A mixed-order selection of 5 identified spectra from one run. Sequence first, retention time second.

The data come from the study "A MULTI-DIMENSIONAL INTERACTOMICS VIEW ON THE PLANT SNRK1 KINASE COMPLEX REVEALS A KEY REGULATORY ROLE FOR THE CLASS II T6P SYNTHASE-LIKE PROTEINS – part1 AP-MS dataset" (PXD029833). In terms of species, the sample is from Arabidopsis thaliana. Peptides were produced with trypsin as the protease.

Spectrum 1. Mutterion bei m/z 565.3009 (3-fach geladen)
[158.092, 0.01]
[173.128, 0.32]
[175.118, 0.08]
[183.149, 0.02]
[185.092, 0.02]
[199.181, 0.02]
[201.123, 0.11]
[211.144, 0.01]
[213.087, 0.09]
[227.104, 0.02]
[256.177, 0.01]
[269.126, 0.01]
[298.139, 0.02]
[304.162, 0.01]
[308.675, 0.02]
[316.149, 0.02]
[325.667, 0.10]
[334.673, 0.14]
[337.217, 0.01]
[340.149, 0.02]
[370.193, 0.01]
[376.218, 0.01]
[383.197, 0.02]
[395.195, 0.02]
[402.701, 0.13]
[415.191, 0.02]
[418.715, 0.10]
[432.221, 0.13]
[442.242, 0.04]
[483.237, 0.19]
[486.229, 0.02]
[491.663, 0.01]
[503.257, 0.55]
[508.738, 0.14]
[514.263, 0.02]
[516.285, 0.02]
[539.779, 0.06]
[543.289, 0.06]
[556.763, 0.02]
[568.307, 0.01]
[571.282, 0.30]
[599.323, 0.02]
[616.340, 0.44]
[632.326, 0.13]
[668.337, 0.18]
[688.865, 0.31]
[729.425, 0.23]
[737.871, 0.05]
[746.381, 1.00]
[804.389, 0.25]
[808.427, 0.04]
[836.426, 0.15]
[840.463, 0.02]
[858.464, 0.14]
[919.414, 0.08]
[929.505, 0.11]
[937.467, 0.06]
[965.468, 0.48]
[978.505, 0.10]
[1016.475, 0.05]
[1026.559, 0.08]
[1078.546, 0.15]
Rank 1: VRGEEPPAELLAQER - 99%
Interpreted peaks: 158.092 = y1-NH3+ | 175.118 = y1+ | 227.104 = int EP | 256.177 = b2+ | 298.139 = int PAE | 304.162 = y2+ | 308.675 = y5++ | 325.667 = b6-H2O++ | 334.673 = b6++ | 383.197 = b7++ | 395.195 = int EPPA | 415.191 = y3-NH3+ | 418.715 = b8++ | 432.221 = y3+ | 442.242 = b4+ | 483.237 = b9++ | 486.229 = y4-NH3+ | 503.257 = y4+ | 539.779 = b10++ | 543.289 = a5+ | 571.282 = b5+ | 616.340 = y5+ | 668.337 = b6+ | 729.425 = y6+ | 808.427 = a8+ | 836.426 = b8+ | 840.463 = y7-H2O+ | 858.464 = y7+ | 929.505 = y8+ | 937.467 = a9+ | 965.468 = b9+ | 1026.559 = y9+ | 1078.546 = b10+
Eluted at 27.5 min

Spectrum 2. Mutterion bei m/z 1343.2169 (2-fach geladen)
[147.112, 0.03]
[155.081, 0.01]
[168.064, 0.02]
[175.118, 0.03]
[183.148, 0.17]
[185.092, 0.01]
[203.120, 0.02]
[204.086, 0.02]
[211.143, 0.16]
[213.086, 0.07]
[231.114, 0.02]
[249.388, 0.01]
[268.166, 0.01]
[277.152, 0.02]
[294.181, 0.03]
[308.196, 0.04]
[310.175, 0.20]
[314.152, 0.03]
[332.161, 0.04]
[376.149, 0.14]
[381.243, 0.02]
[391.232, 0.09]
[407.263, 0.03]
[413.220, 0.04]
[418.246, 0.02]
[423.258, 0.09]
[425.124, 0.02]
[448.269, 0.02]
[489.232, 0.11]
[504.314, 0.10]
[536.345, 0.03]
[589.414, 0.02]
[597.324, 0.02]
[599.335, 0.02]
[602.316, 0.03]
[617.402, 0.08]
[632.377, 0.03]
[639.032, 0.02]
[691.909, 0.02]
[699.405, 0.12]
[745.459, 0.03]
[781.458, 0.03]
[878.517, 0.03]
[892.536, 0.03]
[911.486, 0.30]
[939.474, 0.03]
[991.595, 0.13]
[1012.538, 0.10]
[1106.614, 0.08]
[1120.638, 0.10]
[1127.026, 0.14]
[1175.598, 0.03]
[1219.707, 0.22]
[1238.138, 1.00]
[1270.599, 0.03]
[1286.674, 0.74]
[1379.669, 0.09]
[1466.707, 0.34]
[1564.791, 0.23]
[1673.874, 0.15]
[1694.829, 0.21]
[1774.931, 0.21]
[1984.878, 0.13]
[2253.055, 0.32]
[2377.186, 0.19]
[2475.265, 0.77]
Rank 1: LPPPVLQFVEVSFGYTPDYLIYK - 99%
Interpreted peaks: 147.112 = y1+ | 183.148 = a2+ | 185.092 = int PD-CO | 211.143 = b2+ | 213.086 = int PD | 277.152 = int YL | 294.181 = int PPV | 308.196 = b3+ | 310.175 = y2+ | 376.149 = int PDY | 391.232 = int PPPV | 407.263 = int PPVL | 423.258 = y3+ | 489.232 = int PDYL | 504.314 = b5+ | 536.345 = y4+ | 602.316 = int PDYLI | 617.402 = b6+ | 632.377 = int PPPVLQ | 699.405 = y5+ | 745.459 = b7+ | 892.536 = b8+ | 911.486 = y7+ | 991.595 = b9+ | 1012.538 = y8+ | 1120.638 = b10+ | 1175.598 = y9+ | 1219.707 = b11+ | 1238.138 = y21++ | 1286.674 = y22++ | 1379.669 = y11+ | 1466.707 = y12+ | 1673.874 = b15+ | 1694.829 = y14+ | 1774.931 = b16+ | 2475.265 = y21+
Eluted at 38.3 min

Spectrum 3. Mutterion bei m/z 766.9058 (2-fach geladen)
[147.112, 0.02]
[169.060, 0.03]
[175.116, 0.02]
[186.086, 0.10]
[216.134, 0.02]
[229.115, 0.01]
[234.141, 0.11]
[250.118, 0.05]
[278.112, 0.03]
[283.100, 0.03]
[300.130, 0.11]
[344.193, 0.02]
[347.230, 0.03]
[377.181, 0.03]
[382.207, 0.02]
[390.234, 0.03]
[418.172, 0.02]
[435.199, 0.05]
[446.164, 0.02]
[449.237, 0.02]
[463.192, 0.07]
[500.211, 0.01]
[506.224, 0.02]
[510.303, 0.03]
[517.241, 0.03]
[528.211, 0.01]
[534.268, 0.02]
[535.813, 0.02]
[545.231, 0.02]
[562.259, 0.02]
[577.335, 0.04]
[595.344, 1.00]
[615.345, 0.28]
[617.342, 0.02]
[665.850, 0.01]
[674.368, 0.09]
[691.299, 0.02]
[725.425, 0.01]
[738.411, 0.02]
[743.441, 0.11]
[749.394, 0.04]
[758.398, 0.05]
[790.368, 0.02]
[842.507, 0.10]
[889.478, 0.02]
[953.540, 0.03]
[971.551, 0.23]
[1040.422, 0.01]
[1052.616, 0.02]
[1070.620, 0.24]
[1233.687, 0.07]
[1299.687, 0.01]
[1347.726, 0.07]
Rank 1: GQNYVEVKPQGVSK - 99%
Interpreted peaks: 147.112 = y1+ | 169.060 = b2-NH3+ | 186.086 = b2+ | 216.134 = y2-H2O+ | 234.141 = y2+ | 250.118 = int NY-CO | 278.112 = int NY | 283.100 = b3-NH3+ | 300.130 = b3+ | 377.181 = int NYV | 382.207 = int PQGV | 390.234 = y4+ | 435.199 = a4+ | 446.164 = b4-NH3+ | 463.192 = b4+ | 506.224 = int NYVE | 534.268 = a5+ | 535.813 = y10++ | 545.231 = b5-NH3+ | 562.259 = b5+ | 615.345 = y6+ | 617.342 = y11++ | 665.850 = y12-NH3++ | 674.368 = y12++ | 691.299 = b6+ | 725.425 = y7-H2O+ | 738.411 = y13++ | 743.441 = y7+ | 758.398 = p-NH3++ | 790.368 = b7+ | 842.507 = y8+ | 953.540 = y9-H2O+ | 971.551 = y9+ | 1052.616 = y10-H2O+ | 1070.620 = y10+ | 1233.687 = y11+ | 1299.687 = b12+ | 1347.726 = y12+
Eluted at 24.0 min

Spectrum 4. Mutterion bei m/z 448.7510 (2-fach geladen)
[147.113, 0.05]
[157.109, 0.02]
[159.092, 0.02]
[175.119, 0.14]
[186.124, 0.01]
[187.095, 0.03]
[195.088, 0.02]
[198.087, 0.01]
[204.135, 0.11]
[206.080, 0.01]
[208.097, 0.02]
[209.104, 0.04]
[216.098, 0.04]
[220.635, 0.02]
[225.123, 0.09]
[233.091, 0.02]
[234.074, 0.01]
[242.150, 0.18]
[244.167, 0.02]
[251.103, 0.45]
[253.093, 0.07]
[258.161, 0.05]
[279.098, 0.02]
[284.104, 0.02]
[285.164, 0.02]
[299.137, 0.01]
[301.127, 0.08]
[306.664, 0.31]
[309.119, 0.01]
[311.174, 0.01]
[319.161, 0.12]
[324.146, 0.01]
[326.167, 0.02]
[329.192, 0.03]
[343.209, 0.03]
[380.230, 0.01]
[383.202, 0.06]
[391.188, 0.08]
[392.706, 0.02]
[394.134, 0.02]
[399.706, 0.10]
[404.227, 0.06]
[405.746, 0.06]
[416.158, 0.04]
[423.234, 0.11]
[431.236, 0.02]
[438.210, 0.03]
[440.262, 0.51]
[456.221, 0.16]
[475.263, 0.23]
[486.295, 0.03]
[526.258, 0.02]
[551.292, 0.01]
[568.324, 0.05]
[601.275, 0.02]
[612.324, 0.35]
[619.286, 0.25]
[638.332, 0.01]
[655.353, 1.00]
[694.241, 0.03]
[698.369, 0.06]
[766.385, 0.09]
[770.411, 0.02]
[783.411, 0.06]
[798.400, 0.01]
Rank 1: LQSQPPAR - 99%
Interpreted peaks: 157.109 = y1-H2O+ | 175.119 = y1+ | 198.087 = int QS-H2O | 216.098 = int QS | 220.635 = y4++ | 225.123 = b2-NH3+ | 242.150 = b2+ | 311.174 = b3-H2O+ | 343.209 = y3+ | 383.202 = y7-H2O++ | 423.234 = y4-NH3+ | 440.262 = y4+ | 551.292 = y5-NH3+ | 568.324 = y5+ | 638.332 = y6-NH3+ | 655.353 = y6+ | 766.385 = y7-NH3+ | 783.411 = y7+
Eluted at 20.7 min

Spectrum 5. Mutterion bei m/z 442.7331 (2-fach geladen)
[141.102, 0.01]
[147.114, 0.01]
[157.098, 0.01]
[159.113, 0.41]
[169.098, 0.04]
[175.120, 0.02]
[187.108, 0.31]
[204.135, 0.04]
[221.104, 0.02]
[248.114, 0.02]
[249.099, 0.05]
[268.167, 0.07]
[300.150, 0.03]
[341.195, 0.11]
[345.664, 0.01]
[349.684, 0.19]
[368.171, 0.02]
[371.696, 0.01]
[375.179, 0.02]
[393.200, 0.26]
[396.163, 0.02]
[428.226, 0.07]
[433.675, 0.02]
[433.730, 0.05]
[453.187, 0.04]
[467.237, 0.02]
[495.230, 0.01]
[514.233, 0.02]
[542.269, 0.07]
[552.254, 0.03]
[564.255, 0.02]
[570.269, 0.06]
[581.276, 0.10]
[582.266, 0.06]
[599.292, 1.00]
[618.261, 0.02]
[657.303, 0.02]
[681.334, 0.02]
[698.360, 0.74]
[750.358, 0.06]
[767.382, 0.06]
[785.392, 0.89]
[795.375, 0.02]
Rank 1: VSVGNSHGK - 99%
Interpreted peaks: 147.114 = y1+ | 157.098 = int VG | 159.113 = a2+ | 169.098 = b2-H2O+ | 187.108 = b2+ | 204.135 = y2+ | 268.167 = b3-H2O+ | 300.150 = y6++ | 341.195 = y3+ | 349.684 = y7++ | 393.200 = y8++ | 396.163 = int GNSH | 428.226 = y4+ | 433.730 = p-H2O++ | 542.269 = y5+ | 581.276 = y6-H2O+ | 582.266 = y6-NH3+ | 599.292 = y6+ | 681.334 = b7+ | 698.360 = y7+ | 767.382 = y8-H2O+ | 785.392 = y8+
Eluted at 18.8 min